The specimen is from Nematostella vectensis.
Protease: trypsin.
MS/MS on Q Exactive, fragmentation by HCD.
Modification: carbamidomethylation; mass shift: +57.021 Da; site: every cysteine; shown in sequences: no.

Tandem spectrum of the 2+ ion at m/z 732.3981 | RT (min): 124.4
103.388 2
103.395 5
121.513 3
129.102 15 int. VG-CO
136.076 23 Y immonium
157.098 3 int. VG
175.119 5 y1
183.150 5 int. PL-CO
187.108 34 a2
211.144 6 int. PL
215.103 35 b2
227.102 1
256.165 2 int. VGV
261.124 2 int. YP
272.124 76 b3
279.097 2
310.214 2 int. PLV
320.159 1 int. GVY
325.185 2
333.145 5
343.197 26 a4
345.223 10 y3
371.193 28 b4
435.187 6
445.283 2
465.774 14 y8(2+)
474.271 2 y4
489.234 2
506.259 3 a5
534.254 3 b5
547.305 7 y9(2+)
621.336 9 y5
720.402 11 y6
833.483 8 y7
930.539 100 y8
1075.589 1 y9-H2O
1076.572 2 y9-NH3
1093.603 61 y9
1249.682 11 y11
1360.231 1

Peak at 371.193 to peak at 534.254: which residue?
A gap of 163.061 fits tyrosine (Y), residue mass 163.063.

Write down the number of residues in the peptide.
13 residues in total.

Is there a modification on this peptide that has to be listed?
No, none.

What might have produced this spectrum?
#1 DVGVYPLVFEGIR (99%)